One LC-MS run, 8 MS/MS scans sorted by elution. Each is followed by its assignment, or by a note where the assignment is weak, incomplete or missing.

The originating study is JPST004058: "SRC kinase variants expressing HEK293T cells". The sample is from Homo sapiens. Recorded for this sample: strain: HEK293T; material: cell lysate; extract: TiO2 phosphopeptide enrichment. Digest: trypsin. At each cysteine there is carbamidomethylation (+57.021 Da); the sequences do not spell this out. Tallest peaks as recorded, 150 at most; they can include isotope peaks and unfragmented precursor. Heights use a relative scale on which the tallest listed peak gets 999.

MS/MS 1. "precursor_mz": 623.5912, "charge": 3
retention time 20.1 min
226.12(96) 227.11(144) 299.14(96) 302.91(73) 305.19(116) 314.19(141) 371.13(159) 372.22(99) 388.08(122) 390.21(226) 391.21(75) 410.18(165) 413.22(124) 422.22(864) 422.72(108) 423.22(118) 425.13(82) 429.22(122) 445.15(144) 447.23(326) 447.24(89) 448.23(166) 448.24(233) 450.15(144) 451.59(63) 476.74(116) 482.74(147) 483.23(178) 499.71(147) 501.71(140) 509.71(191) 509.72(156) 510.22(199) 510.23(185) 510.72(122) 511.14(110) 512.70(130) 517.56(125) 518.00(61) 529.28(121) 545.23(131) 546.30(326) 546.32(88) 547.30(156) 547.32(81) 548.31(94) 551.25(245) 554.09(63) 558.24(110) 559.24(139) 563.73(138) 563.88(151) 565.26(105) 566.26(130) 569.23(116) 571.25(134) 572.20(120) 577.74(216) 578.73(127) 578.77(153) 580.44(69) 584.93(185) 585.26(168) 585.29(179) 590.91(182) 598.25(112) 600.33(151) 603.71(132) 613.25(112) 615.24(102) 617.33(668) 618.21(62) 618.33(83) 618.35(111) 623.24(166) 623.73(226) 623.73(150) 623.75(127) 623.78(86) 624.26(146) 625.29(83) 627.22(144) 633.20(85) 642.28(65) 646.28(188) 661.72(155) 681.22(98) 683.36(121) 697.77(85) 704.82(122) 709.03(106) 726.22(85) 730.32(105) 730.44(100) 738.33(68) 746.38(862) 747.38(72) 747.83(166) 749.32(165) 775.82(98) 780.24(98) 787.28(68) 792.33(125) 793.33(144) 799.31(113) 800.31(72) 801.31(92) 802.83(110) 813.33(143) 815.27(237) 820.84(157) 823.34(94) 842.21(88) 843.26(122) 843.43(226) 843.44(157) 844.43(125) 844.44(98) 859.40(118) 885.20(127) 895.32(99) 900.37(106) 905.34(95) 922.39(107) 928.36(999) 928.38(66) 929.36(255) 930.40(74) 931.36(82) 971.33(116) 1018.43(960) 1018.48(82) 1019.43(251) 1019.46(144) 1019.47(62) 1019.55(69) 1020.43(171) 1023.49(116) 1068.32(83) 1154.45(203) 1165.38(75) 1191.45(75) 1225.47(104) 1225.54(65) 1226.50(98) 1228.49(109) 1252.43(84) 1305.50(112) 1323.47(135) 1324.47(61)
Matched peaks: y3 = 390.21, y4 = 447.23, y5 = 546.30, y6 = 617.33, y7 = 746.38, y8 = 843.43, y8(2+) = 422.22, b5 = 558.24, b11 = 1252.43, b12 = 1323.47, y4-H2O = 429.22, y5-NH3 = 529.28, y11-H3PO4(2+) = 578.77, b8-H3PO4 = 799.31, b9-H3PO4 = 928.36, b11-H3PO4 = 1154.45, b12-H3PO4 = 1225.47, int(AEDE) = 445.15, y8(2+) iso1 = 422.72, y4 iso1 = 448.23, y5 iso1 = 547.30, y6 iso1 = 618.33, y7 iso1 = 747.38, b8-H3PO4 iso1 = 800.31, y8 iso1 = 844.43, b9-H3PO4 iso1 = 929.36, b12 iso1 = 1324.47
Match: LAEDEGDS[Phospho]EPEAVGQSR [0.99]
From protein: Tyrosine-protein kinase BAZ1B (BAZ1B, Q9UIG0)
Protein's organism: Homo sapiens

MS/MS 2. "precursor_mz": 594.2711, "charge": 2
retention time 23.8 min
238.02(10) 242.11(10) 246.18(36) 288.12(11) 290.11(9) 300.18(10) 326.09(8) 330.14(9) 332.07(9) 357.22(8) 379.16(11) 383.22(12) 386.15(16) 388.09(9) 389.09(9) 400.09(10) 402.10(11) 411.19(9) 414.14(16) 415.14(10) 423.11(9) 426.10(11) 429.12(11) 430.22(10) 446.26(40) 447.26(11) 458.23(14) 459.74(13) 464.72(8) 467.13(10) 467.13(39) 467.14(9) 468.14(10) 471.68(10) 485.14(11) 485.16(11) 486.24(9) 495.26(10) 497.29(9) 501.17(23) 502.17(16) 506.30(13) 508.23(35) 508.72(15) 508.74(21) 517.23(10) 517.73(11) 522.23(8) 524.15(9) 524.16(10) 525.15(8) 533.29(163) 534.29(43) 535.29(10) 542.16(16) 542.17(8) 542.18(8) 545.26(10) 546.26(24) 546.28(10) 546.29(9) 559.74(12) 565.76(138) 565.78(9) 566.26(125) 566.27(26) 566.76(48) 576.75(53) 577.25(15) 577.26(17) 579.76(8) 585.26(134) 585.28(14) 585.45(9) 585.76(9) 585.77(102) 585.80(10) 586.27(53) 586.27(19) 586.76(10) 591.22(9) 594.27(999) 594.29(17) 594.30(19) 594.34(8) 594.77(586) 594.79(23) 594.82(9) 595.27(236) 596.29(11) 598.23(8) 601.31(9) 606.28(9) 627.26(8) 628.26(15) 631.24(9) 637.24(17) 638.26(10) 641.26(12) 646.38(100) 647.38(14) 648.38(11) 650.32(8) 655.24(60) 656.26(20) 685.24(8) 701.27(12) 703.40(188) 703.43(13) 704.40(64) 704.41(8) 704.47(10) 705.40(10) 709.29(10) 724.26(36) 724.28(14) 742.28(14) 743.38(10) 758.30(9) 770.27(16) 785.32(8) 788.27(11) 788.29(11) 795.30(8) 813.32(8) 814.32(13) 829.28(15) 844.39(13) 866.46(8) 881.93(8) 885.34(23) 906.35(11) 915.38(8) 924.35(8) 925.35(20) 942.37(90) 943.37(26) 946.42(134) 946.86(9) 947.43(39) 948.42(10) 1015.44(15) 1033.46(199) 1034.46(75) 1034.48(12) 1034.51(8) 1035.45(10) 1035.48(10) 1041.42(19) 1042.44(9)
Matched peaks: y2 = 246.18, y4 = 446.26, y5 = 533.29, y6 = 646.38, y7 = 703.40, y8 = 946.42, y9 = 1033.46, y9(2+) = 517.23, y10(2+) = 565.76, b3 = 242.11, b4 = 485.14, b5 = 542.16, b6 = 655.24, b7 = 742.28, b8 = 813.32, b9 = 942.37, b10 = 1041.42, y3-H2O = 357.22, y8-H2O(2+) = 464.72, y9-H2O = 1015.44, y9-H2O(2+) = 508.23, y9-NH3(2+) = 508.72, b4-H2O = 467.13, b5-H2O = 524.16, b6-H2O = 637.24, b7-H2O = 724.26, b8-H2O = 795.30, b9-H2O = 924.35, a6 = 627.26, a8 = 785.32, precursor-H2O(2+) = 585.26, precursor-NH3(2+) = 585.76, precursor(2+) = 594.27, int(SAE) = 288.12, int(Y[Phospho]GL) = 414.14, int(SY[Phospho]GL) = 501.17, b4-H2O iso1 = 468.14, y9(2+) iso1 = 517.73, y5 iso1 = 534.29, y5 iso2 = 535.29, y10(2+) iso1 = 566.26, y10(2+) iso2 = 566.76, y6 iso1 = 647.38, y6 iso2 = 648.38, y7 iso1 = 704.40, y7 iso2 = 705.40, b9 iso1 = 943.37, y8 iso1 = 947.43, y9 iso1 = 1034.46
Match: GPSY[Phospho]GLSAEVK [0.99]

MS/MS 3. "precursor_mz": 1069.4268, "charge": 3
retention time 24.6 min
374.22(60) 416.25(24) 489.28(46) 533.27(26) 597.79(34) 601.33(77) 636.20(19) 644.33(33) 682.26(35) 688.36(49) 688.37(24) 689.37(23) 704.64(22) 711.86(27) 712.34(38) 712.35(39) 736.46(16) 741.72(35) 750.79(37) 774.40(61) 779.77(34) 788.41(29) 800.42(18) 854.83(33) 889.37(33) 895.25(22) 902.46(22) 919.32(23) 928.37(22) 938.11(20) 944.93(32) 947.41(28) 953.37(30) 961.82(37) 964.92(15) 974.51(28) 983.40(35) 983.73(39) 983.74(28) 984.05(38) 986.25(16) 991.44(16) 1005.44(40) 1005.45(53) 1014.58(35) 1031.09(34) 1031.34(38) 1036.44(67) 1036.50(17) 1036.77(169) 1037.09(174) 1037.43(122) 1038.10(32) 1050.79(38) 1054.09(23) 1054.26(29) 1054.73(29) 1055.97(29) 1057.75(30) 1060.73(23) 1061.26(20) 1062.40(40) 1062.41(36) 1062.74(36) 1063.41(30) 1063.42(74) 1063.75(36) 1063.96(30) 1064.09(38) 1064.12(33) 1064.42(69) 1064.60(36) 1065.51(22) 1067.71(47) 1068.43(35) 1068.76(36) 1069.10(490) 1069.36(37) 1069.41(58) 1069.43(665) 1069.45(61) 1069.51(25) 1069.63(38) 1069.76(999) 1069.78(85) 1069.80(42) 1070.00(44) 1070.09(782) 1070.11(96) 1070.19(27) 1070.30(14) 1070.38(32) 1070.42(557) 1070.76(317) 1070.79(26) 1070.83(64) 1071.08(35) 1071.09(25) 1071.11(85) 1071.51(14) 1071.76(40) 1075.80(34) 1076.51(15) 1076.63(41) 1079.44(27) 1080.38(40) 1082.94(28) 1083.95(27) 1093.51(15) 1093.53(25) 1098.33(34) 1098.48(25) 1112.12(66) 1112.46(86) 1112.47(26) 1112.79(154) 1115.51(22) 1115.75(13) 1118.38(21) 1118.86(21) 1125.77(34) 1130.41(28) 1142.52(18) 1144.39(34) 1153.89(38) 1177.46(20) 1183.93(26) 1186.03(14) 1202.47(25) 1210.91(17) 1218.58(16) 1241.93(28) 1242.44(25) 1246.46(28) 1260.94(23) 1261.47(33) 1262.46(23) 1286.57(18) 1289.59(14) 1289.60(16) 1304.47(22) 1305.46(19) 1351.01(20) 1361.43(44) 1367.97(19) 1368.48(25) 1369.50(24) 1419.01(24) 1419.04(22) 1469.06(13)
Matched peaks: no assignments
Match: not identified

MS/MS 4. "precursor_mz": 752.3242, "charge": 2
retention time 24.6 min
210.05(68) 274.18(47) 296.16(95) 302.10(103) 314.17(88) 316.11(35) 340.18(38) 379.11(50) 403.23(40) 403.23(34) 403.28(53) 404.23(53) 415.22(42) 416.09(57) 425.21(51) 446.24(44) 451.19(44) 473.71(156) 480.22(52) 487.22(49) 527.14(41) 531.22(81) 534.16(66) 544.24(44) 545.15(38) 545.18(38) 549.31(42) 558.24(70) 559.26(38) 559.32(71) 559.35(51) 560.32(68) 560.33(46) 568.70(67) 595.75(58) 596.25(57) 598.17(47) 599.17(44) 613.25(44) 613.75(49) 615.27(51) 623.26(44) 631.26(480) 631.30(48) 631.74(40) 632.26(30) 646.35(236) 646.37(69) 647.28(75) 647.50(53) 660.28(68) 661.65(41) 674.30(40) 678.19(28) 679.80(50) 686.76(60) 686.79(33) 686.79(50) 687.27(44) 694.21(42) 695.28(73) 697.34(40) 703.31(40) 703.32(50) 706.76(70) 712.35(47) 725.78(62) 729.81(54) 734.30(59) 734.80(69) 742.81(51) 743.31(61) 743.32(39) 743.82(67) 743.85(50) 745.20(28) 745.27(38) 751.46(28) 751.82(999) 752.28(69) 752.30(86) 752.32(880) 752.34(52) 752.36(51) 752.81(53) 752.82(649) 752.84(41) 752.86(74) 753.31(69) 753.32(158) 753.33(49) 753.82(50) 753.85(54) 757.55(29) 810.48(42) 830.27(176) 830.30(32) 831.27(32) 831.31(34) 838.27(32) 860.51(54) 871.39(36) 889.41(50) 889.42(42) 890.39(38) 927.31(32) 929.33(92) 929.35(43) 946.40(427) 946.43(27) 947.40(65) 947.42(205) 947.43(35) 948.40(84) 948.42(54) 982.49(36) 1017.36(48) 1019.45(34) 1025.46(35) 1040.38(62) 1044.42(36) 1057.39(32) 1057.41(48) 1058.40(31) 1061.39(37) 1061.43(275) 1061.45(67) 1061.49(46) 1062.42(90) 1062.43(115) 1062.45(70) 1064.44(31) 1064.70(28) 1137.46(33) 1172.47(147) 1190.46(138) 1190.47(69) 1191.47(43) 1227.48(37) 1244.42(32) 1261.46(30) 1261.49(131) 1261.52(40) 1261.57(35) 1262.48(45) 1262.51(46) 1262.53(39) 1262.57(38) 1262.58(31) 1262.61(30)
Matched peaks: y2 = 274.18, y3 = 403.23, y5 = 559.32, y6 = 646.35, y8 = 946.40, y8(2+) = 473.71, y9 = 1061.43, y9(2+) = 531.22, y10 = 1190.47, y10(2+) = 595.75, y11 = 1261.52, y11(2+) = 631.26, b3 = 314.17, b5 = 558.24, b6 = 615.27, y7-H2O = 871.39, y9-NH3 = 1044.42, y10-H2O = 1172.47, b3-H2O = 296.16, b4-H2O = 425.21, b8-H2O = 927.31, precursor-H3PO4(2+) = 703.32, precursor-H2O(2+) = 743.31, precursor-NH3(2+) = 743.82, precursor(2+) = 752.32, int(AED) = 316.11, int(DGY[Phospho]) = 416.09, y10(2+) iso1 = 596.25, y10 iso1 = 1191.47
Match: ELAEDGY[Phospho]SGVEVR [0.99]
From protein: Small ribosomal subunit protein uS3 (RPS3, P23396)
Protein's organism: Homo sapiens

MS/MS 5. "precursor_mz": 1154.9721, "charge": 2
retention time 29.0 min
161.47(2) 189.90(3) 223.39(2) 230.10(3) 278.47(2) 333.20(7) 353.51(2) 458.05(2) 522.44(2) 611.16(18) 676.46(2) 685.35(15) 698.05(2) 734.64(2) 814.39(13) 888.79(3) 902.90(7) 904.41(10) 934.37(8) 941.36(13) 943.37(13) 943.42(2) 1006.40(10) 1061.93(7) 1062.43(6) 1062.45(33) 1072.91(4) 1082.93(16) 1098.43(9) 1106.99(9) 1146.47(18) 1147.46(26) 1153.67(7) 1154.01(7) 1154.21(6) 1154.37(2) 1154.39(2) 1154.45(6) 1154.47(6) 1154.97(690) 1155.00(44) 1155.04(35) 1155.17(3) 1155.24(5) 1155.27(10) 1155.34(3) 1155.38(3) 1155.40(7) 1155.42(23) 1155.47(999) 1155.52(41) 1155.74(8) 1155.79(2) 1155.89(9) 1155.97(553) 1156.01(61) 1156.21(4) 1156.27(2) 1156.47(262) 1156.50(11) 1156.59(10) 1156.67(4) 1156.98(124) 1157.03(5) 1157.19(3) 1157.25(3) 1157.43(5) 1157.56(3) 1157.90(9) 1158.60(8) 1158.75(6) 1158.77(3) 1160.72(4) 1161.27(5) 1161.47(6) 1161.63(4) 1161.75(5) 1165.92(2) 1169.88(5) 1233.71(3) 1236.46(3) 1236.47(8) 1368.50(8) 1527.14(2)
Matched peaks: y2 = 333.20, y6 = 934.37, y14(2+) = 941.36, y16(2+) = 1061.93, b6 = 685.35, b7 = 814.39, b8 = 943.42, b17-H2O(2+) = 1072.91, precursor-NH3(2+) = 1146.47, precursor(2+) = 1154.97, y16(2+) iso1 = 1062.43
Match: DALQKEEEMEGDY[Phospho]QETWK [0.80] or DALQKEEEMEGDYQET[Phospho]WK [0.10]
The fragments leave the site open.
From protein: Elongin-A (ELOA, Q14241)
Protein's organism: Homo sapiens

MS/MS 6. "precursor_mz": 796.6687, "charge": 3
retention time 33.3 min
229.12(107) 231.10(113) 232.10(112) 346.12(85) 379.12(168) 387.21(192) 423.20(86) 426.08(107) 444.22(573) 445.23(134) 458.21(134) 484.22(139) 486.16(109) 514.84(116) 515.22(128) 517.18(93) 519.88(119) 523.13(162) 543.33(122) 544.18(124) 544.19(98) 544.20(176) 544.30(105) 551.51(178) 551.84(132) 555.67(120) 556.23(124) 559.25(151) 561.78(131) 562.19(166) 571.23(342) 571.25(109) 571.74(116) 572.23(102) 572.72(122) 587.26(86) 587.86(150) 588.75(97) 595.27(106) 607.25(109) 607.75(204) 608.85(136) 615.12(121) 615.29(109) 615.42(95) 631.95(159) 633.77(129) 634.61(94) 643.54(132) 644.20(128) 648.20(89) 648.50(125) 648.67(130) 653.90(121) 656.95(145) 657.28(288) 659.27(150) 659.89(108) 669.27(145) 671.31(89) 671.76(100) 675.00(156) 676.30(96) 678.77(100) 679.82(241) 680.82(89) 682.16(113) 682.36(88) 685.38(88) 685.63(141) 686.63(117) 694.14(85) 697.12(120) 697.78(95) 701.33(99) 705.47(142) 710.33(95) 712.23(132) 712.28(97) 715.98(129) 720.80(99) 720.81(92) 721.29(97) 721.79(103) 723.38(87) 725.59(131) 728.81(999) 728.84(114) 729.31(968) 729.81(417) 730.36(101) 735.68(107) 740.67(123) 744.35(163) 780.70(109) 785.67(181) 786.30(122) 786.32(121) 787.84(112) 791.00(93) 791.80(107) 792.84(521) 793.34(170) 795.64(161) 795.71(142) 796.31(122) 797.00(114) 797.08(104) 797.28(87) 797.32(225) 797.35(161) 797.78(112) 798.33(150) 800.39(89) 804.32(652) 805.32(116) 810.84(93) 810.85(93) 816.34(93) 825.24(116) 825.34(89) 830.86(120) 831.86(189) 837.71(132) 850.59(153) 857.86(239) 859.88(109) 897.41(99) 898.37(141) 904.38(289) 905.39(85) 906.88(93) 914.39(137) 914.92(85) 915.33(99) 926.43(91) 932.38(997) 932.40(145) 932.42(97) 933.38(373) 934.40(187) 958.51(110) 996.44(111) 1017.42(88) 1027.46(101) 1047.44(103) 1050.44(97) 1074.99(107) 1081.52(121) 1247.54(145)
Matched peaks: y3 = 387.21, y4 = 444.22, y8 = 898.37, y10(2+) = 571.23, y13(2+) = 728.81, y14(2+) = 792.84, b3 = 346.12, b5 = 562.19, b7 = 804.32, b8 = 932.38, b11 = 1247.54, y8-H3PO4 = 800.39, y9-H3PO4(2+) = 458.21, y12-NH3(2+) = 671.76, y13-H3PO4(2+) = 679.82, b5-H2O = 544.19, b6-H2O = 657.28, b7-H2O = 786.32, b8-H2O = 914.39, a2 = 231.10, precursor-NH3(3+) = 791.00, int(PFAQD) = 559.25, y4 iso1 = 445.23, y10(2+) iso1 = 571.74, y13(2+) iso1 = 729.31, y13(2+) iso2 = 729.81, y14(2+) iso1 = 793.34, b7 iso1 = 805.32, b8 iso1 = 933.38
Match: EESSELEQPFAQDT[Phospho]SSVGPDR [0.35] or EESSELEQPFAQDTS[Phospho]SVGPDR [0.30] or EESSELEQPFAQDTSS[Phospho]VGPDR [0.20]
The fragments leave the site open.

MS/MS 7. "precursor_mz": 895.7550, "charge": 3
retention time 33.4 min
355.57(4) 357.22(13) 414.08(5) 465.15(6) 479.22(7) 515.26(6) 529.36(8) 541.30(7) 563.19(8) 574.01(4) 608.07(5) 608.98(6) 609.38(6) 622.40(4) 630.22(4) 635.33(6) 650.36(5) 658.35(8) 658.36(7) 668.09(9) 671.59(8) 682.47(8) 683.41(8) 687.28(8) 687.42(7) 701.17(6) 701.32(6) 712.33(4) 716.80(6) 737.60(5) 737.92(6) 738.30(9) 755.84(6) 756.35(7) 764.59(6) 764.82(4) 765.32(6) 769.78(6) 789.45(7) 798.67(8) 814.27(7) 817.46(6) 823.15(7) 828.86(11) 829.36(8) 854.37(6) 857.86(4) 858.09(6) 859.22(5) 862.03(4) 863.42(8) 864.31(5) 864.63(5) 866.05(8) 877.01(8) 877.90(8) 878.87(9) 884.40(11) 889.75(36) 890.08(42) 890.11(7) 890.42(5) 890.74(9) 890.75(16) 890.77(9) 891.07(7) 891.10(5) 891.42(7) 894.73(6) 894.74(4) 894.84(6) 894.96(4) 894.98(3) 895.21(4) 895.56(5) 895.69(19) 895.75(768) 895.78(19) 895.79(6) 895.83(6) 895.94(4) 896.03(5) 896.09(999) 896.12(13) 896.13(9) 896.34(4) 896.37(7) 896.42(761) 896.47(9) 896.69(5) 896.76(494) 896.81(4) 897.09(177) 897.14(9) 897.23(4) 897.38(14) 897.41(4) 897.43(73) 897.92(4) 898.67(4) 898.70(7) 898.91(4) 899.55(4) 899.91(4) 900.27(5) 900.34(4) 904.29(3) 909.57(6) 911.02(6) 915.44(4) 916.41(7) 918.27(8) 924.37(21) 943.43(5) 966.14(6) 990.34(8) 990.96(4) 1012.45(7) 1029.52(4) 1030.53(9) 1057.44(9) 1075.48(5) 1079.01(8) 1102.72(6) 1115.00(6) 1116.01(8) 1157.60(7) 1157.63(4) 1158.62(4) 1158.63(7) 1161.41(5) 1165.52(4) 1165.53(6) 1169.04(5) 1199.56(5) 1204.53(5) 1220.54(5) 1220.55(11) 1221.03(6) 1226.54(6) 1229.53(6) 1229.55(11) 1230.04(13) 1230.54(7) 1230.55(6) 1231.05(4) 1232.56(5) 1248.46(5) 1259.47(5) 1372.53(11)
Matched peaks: y9 = 1029.52, y9(2+) = 515.26, y10 = 1157.60, y20(2+) = 1229.55, b3 = 357.22, b9 = 1259.47, b9(2+) = 630.22, b10 = 1372.53, b12(2+) = 764.82, b13(2+) = 828.86, y8-NH3 = 915.44, y20-H2O(2+) = 1220.54, b5-H2O = 541.30, b18-H2O(2+) = 1075.48, b20-H2O(2+) = 1204.53, precursor-H2O(3+) = 889.75, precursor(3+) = 895.75, b12(2+) iso1 = 765.32, b13(2+) iso1 = 829.36, precursor-H2O(3+) iso1 = 890.08, precursor-H2O(3+) iso2 = 890.42, precursor-H2O(3+) iso3 = 890.75, y10 iso1 = 1158.62, y20-H2O(2+) iso1 = 1221.03, y20(2+) iso1 = 1230.04, y20(2+) iso2 = 1230.54, y20(2+) iso2 = 1230.55, y20(2+) iso3 = 1231.05
Match: VKETTY[Phospho]Y[Phospho]DVLGVKPNATQEELK [0.90]
From protein: DnaJ homolog subfamily A member 1 (DNAJA1, P31689)
Protein's organism: Homo sapiens

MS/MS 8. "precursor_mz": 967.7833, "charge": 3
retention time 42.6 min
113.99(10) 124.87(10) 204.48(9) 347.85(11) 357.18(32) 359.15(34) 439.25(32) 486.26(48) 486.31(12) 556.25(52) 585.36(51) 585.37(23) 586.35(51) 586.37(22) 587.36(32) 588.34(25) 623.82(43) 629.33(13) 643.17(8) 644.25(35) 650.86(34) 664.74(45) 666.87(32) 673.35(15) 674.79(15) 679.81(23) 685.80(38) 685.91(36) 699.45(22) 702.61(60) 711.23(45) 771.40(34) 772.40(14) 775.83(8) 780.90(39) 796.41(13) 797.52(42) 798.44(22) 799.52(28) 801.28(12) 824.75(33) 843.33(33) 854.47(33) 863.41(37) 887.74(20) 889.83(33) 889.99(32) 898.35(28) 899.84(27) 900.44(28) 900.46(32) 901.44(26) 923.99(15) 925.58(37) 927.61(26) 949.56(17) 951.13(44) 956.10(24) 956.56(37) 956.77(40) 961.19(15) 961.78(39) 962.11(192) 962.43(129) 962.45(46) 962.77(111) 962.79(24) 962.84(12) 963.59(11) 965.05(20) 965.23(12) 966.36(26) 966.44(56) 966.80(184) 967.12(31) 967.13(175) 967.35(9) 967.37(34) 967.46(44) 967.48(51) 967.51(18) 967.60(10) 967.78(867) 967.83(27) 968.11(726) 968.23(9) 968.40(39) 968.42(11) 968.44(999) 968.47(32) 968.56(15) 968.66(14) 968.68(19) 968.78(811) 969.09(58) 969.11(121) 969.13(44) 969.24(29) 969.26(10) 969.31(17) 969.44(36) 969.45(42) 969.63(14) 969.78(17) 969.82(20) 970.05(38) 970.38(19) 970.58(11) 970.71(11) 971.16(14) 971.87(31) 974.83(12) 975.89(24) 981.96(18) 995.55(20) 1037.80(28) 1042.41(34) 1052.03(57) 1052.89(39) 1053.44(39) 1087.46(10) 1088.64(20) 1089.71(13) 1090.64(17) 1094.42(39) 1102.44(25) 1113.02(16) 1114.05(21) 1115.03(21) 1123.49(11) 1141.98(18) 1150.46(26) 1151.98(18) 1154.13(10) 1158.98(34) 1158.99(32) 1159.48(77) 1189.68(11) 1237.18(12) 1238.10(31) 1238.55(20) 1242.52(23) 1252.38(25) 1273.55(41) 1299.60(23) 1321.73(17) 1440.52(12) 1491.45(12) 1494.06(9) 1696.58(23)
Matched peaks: y5 = 585.36, y7 = 797.52, y8 = 925.58, y9 = 1088.64, y10 = 1189.68, b3 = 357.18, b15(2+) = 1052.89, b16(2+) = 1102.44, b17(2+) = 1158.98, y11-NH3(2+) = 650.86, y14-H2O(2+) = 900.44, b13-H2O(2+) = 898.35, b17-NH3(2+) = 1150.46, precursor-H2O(3+) = 961.78, precursor-NH3(3+) = 962.11, precursor(3+) = 967.78, precursor-NH3(3+) iso1 = 962.43, precursor-NH3(3+) iso1 = 962.45, precursor-NH3(3+) iso2 = 962.77, precursor(3+) iso1 = 968.11, b17(2+) iso1 = 1159.48
Match: QDLAY[Phospho]ERQY[Phospho]EQQTYQVIPEVIK [0.90]
From protein: Eukaryotic translation initiation factor 3 subunit L (EIF3L, Q9Y262)
Protein's organism: Homo sapiens